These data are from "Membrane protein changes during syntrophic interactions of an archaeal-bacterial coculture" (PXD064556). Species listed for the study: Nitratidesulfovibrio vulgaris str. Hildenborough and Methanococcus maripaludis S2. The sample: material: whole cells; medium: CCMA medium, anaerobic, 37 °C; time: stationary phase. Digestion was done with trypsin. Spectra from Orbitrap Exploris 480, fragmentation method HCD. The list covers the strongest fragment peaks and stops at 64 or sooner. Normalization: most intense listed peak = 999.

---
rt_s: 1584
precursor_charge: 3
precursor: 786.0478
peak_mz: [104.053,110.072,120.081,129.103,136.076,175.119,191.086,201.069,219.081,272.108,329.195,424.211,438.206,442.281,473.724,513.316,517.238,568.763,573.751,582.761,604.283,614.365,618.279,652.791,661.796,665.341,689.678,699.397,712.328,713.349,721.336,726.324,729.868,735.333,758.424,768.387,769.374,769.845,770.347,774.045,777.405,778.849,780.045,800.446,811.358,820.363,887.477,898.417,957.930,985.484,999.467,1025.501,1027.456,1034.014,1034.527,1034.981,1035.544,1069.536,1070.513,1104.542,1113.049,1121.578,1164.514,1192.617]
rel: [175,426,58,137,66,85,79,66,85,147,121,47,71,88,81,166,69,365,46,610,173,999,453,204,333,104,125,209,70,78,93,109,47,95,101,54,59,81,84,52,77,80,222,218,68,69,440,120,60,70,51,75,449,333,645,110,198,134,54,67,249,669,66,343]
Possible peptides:
* MSAPPREEEHASFSTWALGPR - 0.99
Mods: none
Precursor error: +6.3 ppm
Intensity explained: 68%
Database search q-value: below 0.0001
Source protein: DUF4139 domain-containing protein (DVU_0631, Q72EE7)
Residues: 314-334
Fragment annotation: 104.053: imm. M, 110.072: imm. H, 120.081: imm. F, 175.119: y1, 191.086: a2, 201.069: b2-H2O, 219.081: b2, 272.108: b3-H2O, 329.195: y3, 442.281: y4, 513.316: y5, 573.751: b10-H2O++, 582.761: b10++, 618.279: b11++, 652.791: b12-H2O++, 661.796: b12++, 665.341: y12++, 689.678: y18+++, 699.397: y6, 726.324: b13-H2O++, 729.868: y13++, 735.333: b13++, 769.374: b7, 769.845: b14-H2O++, 770.347: b14-H2O++ M+1, 778.849: b14++, 780.045: prec-H2O+++, 800.446: y7, 820.363: b15-H2O++, 887.477: y8, 898.417: b8, 957.930: b17++, 985.484: y17++, 999.467: a9, 1025.501: y18-NH3++, 1027.456: b9, 1034.014: y18++, 1069.536: y19++, 1104.542: y10-NH3, 1113.049: y20++, 1121.578: y10, 1164.514: b10, 1192.617: y11